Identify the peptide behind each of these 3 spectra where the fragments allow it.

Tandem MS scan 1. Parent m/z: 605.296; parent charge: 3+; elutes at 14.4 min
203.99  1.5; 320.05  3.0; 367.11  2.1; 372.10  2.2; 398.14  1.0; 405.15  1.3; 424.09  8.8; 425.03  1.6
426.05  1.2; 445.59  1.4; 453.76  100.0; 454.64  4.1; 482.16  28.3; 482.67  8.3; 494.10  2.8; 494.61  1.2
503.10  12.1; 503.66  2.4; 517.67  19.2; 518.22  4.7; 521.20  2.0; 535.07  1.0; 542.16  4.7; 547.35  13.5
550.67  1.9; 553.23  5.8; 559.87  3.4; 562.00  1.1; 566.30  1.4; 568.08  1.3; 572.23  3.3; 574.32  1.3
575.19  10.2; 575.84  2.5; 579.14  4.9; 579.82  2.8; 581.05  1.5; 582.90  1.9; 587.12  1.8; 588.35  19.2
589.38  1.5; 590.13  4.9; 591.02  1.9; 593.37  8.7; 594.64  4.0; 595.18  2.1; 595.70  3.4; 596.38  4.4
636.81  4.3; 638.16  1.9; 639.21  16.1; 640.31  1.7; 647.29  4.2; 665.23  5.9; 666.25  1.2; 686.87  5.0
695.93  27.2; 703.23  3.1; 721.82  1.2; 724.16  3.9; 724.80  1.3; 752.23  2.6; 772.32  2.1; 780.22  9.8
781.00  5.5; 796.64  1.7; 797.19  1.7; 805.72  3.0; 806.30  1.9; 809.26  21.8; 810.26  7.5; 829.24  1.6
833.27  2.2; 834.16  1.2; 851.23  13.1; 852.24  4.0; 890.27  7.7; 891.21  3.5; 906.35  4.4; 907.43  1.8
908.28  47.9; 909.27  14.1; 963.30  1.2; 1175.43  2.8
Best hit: EHLVNISGGPM[Oxidation]TYSHR
Est. probability: 0.35
Peak identities:
- 482.67: y8++
- 593.37: b5
- 503.10: b10++
- 547.35: b15+++
- 575.19: b5-H2O
- 453.76: b9++ or y7++

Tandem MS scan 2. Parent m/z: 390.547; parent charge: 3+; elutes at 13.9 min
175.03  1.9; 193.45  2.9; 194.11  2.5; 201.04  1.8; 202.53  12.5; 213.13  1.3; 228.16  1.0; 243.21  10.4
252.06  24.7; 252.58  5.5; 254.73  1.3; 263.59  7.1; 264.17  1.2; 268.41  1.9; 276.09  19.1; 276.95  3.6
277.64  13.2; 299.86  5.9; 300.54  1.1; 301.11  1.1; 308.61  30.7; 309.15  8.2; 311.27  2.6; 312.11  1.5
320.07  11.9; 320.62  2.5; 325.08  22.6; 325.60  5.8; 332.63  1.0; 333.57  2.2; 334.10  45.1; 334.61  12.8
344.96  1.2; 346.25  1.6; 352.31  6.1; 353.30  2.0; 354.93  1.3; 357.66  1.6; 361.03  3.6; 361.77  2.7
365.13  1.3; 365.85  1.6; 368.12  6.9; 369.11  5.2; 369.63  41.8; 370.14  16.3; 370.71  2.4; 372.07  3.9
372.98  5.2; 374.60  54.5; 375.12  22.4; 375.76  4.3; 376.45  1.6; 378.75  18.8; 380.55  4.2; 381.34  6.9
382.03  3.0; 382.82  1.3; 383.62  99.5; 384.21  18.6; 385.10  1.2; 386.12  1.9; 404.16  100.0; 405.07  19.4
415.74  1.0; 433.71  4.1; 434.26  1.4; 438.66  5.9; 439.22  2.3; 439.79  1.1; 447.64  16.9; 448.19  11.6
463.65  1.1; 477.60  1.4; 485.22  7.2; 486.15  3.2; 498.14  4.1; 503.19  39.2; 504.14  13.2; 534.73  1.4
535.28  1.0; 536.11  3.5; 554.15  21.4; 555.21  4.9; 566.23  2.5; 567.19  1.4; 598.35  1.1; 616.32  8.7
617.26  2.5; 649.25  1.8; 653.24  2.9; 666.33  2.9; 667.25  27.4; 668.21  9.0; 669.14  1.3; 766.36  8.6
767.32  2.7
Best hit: SYM[Oxidation]VGLVEKK
Est. probability: 0.50
Peak identities:
- 404.16: y3
- 202.53: y3++
- 503.19: y4
- 616.32: y5
- 308.61: y5++
- 554.15: b5
- 277.64: b5++
- 667.25: b6
- 334.10: b6++
- 766.36: b7
- 383.62: b7++
- 448.19: b8++
- 485.22: y4-H2O
- 325.08: b6-H2O++
- 374.60: b7-H2O++
- 370.14: a3
- 405.07: y3 iso1
- 486.15: y4-H2O iso1
- 504.14: y4 iso1
- 555.21: b5 iso1
- 617.26: y5 iso1
- 668.21: b6 iso1
- 767.32: b7 iso1

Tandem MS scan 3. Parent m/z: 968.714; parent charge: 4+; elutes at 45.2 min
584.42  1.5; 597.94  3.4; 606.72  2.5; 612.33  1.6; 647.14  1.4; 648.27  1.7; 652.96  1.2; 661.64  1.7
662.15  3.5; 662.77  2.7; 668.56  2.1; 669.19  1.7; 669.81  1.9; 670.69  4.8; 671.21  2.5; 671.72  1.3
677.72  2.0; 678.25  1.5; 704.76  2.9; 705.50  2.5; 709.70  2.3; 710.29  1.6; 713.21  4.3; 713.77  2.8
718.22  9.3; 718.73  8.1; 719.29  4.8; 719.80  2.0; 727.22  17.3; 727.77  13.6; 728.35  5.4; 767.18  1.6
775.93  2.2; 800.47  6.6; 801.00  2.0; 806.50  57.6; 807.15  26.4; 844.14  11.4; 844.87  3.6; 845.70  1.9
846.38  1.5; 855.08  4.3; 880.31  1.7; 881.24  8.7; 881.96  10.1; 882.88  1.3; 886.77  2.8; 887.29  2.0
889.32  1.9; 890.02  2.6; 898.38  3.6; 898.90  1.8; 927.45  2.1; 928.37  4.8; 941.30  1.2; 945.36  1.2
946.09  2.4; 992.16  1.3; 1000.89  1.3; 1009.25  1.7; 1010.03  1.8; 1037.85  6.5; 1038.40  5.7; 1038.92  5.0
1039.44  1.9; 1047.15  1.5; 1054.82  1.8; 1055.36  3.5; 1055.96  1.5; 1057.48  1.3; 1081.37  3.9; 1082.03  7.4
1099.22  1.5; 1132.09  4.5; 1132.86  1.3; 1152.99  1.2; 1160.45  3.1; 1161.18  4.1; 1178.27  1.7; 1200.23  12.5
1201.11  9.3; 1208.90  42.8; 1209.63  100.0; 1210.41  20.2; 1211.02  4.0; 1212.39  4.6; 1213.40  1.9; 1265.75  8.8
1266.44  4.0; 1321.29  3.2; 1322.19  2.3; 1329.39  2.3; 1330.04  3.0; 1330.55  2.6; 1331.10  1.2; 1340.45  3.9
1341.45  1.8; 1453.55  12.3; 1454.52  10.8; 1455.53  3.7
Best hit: SFNNHRPM[Oxidation]DPEVIAQDIEATM[Oxidation]NSALNELRELER
Est. probability: 0.85
Peak identities:
- 1212.39: b10
- 727.77: b19+++
- 927.45: y7-NH3
- 1213.40: b10 iso1

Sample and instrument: Sample species: Homo sapiens. The protease here was trypsin. The data come from LTQ Orbitrap Velos. Fragment tolerance: 0.5 m/z.